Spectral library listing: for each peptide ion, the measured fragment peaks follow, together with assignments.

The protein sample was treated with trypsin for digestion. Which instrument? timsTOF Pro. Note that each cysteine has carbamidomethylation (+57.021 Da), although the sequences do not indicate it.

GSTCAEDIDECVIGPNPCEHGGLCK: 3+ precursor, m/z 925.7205
	361.117 (3) internal CAE
	435.237 (2)
	441.154 (3)
	449.177 (3) a5
	459.161 (4) b5-H2O
	477.171 (8) b5
	504.182 (2)
	534.267 (3) y5
	577.187 (3)
	588.205 (5) b6-H2O
	606.215 (11) b6
	634.779 (12) y11 2+
	654.775 (3) y12-NH3 2+
	663.288 (32) y12 2+
	670.316 (7)
	703.233 (5) b7-H2O
	719.829 (7) y13 2+
	720.333 (11) y13 2+ iso1
	721.244 (9) b7
	737.635 (2)
	769.862 (3)
	816.325 (6) b8-H2O
	834.319 (9) b8
	851.342 (2)
	878.039 (15)
	881.696 (4)
	884.055 (2)
	893.676 (2)
	911.914 (5)
	921.165 (2)
	921.865 (2)
	960.410 (2) y8
	971.983 (2)
	974.422 (2)
	1014.792 (3)
	1030.462 (2)
	1057.450 (11) y9
	1085.826 (3)
	1119.838 (3)
	1151.526 (2)
	1186.119 (2)
	1321.050 (2)
	1328.559 (2)
	1754.339 (4)
	1826.794 (12) y16
	1941.818 (35) y17
	2054.910 (15) y18
	2117.901 (4)
	2136.946 (5)
	2151.918 (3) y19-H2O
	2169.938 (32) y19
	2298.965 (73) y20
	2323.008 (5)
	2370.013 (50) y21
	2394.045 (3)
	2530.034 (7)
	2530.046 (39) y22
	2613.074 (26) y23-H2O
	2631.089 (31) y23
	2631.182 (8)
	2641.066 (5)
	2740.139 (23)
	2757.128 (28)
	2775.138 (100) precursor
Probability correct: 0.99